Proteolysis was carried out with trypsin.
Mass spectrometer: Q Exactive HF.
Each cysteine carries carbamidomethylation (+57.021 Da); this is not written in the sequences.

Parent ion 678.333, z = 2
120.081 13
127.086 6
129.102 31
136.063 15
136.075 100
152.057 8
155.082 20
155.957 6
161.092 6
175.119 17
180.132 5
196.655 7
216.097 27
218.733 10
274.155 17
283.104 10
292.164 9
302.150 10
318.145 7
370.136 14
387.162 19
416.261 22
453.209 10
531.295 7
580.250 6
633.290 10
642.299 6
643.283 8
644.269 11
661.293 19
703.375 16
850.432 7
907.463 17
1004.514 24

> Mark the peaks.
120.081 is immonium F, 127.086 is PG-CO internal, 136.075 is immonium Y, 155.082 is PG internal, 161.092 is a2+, 175.119 is y1+, 302.150 is PGF internal, 318.145 is YPG internal, 416.261 is y3+, 531.295 is y4+, 703.375 is y6+, 850.432 is y7+, 907.463 is y8+, 1004.514 is y9+

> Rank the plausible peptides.
TSYPGFTADQLR, 99%

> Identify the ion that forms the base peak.
The peak at m/z 136.075 is assigned to immonium Y, which represents the immonium ion of tyrosine.

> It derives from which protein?
Ice nucleation protein (PROFUN_00189, A0A2P6P0Y4, Planoprotostelium fungivorum), residues 349 to 360.

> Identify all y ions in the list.
y1, y3, y4, y6, y7, y8 and y9.

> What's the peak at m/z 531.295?
m/z 531.295 = y4+; the last 4 residues (DQLR), charge 1+.